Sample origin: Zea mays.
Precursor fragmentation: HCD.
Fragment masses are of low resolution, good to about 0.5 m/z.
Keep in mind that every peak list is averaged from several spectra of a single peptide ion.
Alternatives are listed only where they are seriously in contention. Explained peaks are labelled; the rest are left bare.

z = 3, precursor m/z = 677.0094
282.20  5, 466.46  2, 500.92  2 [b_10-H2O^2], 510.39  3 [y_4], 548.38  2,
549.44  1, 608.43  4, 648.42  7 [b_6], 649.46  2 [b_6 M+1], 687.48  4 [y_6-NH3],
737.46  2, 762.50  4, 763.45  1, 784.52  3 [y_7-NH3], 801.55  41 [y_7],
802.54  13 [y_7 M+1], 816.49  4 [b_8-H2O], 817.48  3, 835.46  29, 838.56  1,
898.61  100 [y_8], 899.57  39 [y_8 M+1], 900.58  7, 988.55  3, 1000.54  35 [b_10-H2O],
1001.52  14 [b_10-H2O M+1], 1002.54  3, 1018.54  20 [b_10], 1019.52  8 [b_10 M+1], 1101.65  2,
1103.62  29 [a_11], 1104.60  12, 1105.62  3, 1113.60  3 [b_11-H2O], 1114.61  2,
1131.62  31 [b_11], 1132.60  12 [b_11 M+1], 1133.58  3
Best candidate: DRASFAADPSLPPPPSTFR (fairly high)
Modifications: none
Matched intensity: 80%
Bond coverage: 5 of 18
Residues whose order the peaks leave open: D1-A6, A7-S10, S16-R19